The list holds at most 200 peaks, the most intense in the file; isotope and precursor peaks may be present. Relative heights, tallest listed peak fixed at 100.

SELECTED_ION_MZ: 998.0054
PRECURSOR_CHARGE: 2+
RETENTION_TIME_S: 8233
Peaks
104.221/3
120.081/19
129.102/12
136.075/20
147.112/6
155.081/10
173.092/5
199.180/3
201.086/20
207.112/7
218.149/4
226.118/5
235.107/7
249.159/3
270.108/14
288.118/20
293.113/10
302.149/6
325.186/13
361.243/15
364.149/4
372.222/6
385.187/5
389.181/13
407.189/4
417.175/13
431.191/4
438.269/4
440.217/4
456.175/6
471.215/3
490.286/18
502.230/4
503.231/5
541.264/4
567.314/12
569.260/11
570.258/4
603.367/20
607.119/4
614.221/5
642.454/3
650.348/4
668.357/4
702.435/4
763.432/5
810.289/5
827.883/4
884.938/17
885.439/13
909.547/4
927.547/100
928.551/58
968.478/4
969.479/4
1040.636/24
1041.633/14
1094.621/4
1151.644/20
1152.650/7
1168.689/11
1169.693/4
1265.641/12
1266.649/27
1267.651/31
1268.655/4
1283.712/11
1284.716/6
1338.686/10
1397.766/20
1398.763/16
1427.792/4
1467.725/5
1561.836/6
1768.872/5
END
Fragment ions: 927.55 [y8] | 928.55 [y8 isotope] | 1040.64 [y9] | 136.08 [Imm-Y] | 603.37 [y5] | 1397.77 [y12] | 201.09 [b2] | 288.12 [b3] | 120.08 [Imm-F] | 490.29 [y4] | 1398.76 [y12 isotope] | 361.24 [y3] | 270.11 [b3-H2O] | 1041.63 [y9 isotope] | 417.18 [b4-H2O] | 325.19 [internal-PQV] | 567.31 [internal-PQVIE] | 129.10 [y1-H2O] | 1283.71 [y11] | 1168.69 [y10] | 235.11 [internal-SF] | 207.11 [internal-SF-CO] | 147.11 [y1] | 1284.72 [y11 isotope] | 226.12 [internal-PQ] | 173.09 [a2] | 810.29 [b7-NH3] | 438.27 [internal-LPQV] | 702.44 [y6] | 1169.69 [y10 isotope] | 668.36 [internal-PQVIET] | 364.15 [internal-ESF] | 471.22 [internal-NDQL]
Leading candidate: AESFYNDQLPQVIETLK
Reliability: firm
Molecular formula: C90H139N21O30 | Calculated mass: 1993.9997 Da | Precursor error: -1.7 ppm | Share of listed intensity explained: 62% | Bond coverage: 12 of 16 | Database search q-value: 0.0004 | Neutral mass: 1993.996 Da | Stretches of unproven order: A1-E2, F4-Y5, P10-Q11, T15-L16

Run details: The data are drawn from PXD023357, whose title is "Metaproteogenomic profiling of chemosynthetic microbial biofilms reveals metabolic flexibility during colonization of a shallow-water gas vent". Sample details: organism: microbial mat metagenome (Epsilon- and Gammaproteobacteria); material: filamentous microbial biofilm; setting: shallow-water marine gas vent, about 3 m depth; extract: total protein, Laemmli buffer and urea, in-gel trypsin digest; method: label-free nanoLC-MS/MS, C18, Q Exactive HF, data-dependent acquisition. The sample was digested using trypsin.